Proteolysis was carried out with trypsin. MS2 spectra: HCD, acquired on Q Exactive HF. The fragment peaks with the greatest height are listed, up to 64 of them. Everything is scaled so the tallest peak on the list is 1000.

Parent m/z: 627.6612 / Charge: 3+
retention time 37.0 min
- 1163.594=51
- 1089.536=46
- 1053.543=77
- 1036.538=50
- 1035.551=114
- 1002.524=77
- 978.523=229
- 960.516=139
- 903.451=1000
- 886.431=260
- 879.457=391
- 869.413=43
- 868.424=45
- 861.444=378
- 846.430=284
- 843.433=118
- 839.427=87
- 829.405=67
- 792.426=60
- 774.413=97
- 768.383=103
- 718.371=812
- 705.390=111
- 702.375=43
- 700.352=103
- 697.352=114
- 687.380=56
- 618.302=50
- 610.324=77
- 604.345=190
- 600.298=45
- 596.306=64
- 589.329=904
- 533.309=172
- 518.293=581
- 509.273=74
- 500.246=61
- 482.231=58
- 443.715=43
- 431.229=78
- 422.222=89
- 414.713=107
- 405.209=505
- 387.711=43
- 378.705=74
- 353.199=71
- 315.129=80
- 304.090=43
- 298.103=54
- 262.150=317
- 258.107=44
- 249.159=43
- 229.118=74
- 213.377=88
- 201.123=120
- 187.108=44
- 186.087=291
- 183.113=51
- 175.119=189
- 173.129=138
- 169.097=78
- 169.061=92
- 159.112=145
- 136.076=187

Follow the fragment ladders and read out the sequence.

Taking the precursor at m/z 627.6612 with its charge of 3+, we get a neutral mass of 1879.962 Da.

We read the y series from the C-terminus, starting from water plus a proton (19.018):
y1 175.119: +156.101 = R
y2 262.150: +87.031 = S
y3 405.209: +143.059 = E(+14.02)
y4 518.293: +113.084 = L/I
y5 589.329: +71.036 = A
y6 718.371: +129.042 = E
y7 846.430: +128.059 = Q
y8 903.451: +57.021 = G
y9 1002.524: +99.073 = V
MH+ exceeds the last y ion by 878.45, corresponding to an open gap

b ions read from the N-terminal end; the starting point is a proton (1.007):
b? 533.309: +532.302 = an open gap
b? 604.345: +71.036 = A
b? 705.390: +101.045 = T
b? 792.426: +87.036 = S
b? 879.457: +87.031 = S
b? 978.523: +99.066 = V
b? 1035.551: +57.028 = G
b? 1163.594: +128.043 = Q

Together the steps give <532.302>ATSSVGQEALE[+14.0157]SR, with each open stretch written as its mass. L stands for leucine or isoleucine, which have the same mass.

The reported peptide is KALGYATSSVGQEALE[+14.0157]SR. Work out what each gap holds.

KALGY accounts for the 532.302 gap (calc. 532.301).
Whole peptide: calculated 1879.964 Da, measured 1879.962.

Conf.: 90%
Interpreted peaks: 175.119 -> y1, 262.150 -> y2, 405.209 -> y3, 518.293 -> y4, 589.329 -> y5, 718.371 -> y6, 846.430 -> y7, 903.451 -> y8, 1002.524 -> y9, 533.309 -> b5, 604.345 -> b6, 705.390 -> b7, 353.199 -> b7 2+, 792.426 -> b8, 879.457 -> b9, 978.523 -> b10, 1035.551 -> b11, 1163.594 -> b12, 829.405 -> y7-NH3, 414.713 -> y7-H2O 2+, 886.431 -> y8-NH3, 443.715 -> y8-NH3 2+, 868.424 -> y17-NH3 2+, 183.113 -> b2-NH3, 687.380 -> b7-H2O, 774.413 -> b8-H2O, 387.711 -> b8-H2O 2+, 861.444 -> b9-H2O, 431.229 -> b9-H2O 2+, 960.516 -> b10-H2O, 509.273 -> b11-H2O 2+, 159.112 -> SV-CO internal, 169.097 -> SV-H2O internal, 186.087 -> GQ internal, 187.108 -> SV internal, 258.107 -> QE internal, 315.129 -> GQE internal, 136.076 -> Imm-Y